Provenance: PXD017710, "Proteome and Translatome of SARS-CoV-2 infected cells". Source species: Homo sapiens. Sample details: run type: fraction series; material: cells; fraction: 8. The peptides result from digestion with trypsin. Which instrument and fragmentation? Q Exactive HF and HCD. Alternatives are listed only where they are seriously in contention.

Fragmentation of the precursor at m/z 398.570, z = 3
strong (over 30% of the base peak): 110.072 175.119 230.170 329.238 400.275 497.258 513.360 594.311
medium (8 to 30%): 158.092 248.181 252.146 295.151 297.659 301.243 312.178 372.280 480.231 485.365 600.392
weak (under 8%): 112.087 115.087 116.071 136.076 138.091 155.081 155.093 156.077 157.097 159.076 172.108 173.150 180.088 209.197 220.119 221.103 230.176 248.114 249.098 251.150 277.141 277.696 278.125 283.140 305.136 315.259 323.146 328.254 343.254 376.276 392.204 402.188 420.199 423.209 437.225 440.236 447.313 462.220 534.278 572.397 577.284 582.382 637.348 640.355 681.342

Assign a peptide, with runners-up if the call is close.
1) [TMT6plex]-VALSPGQHR (confident)

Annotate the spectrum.
y1+ = 175.119 | y2+ = 312.178 | y3+ = 440.236 | y4+ = 497.258 | y5+ = 594.311 | y5++ = 297.659 | y6+ = 681.342 | b1+ = 329.238 | b2+ = 400.275 | b3+ = 513.360 | b4+ = 600.392 | y1-NH3+ = 158.092 | y2-NH3+ = 295.151 | y3-NH3+ = 423.209 | y4-NH3+ = 480.231 | y5-NH3+ = 577.284 | b4-H2O+ = 582.382 | a1+ = 301.243 | a2+ = 372.280 | a3+ = 485.365 | a4+ = 572.397 | PG internal = 155.081 | PGQ internal = 283.140 | GQH internal = 323.146 | PGQH internal = 420.199 | Imm-H = 110.072 | Imm-R-NH3 = 112.087 | whole tag = 230.170

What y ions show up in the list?
y1, y2, y3, y4, y5 and y6.

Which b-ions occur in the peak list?
b1, b2, b3 and b4.